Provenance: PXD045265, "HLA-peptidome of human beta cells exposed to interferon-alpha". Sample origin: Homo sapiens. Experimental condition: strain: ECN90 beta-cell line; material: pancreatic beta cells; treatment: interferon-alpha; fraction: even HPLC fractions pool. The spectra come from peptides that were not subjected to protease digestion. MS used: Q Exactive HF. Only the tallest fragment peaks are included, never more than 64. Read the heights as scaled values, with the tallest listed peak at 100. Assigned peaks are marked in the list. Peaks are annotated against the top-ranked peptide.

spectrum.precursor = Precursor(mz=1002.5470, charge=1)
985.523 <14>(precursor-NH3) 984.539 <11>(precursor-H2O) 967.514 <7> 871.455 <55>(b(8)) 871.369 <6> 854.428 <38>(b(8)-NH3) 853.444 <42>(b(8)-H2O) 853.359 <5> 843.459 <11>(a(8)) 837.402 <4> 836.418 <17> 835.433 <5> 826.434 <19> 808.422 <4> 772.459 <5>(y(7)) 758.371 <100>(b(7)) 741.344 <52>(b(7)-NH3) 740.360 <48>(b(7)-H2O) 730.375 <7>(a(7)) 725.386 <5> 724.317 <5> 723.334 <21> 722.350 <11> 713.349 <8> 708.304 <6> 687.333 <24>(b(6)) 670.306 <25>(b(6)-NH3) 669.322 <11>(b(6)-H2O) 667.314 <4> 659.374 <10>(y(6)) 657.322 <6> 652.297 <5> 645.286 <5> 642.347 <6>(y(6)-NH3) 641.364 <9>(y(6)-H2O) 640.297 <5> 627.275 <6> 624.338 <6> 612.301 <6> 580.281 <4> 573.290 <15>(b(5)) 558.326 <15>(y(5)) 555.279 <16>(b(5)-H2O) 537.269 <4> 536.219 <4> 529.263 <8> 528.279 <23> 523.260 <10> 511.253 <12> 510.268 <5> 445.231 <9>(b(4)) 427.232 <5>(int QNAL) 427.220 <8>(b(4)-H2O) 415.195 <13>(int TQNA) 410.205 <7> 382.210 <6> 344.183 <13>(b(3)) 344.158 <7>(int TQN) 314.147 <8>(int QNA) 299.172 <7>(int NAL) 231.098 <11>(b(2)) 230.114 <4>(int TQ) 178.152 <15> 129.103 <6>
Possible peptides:
1) TELTQNALI, firm, 99%
Error: +0.4 ppm; Protein: Signal transducer and activator of transcription 1-alpha/beta (STAT1, P42224); Organism: Homo sapiens; Neutral mass: 1001.540 Da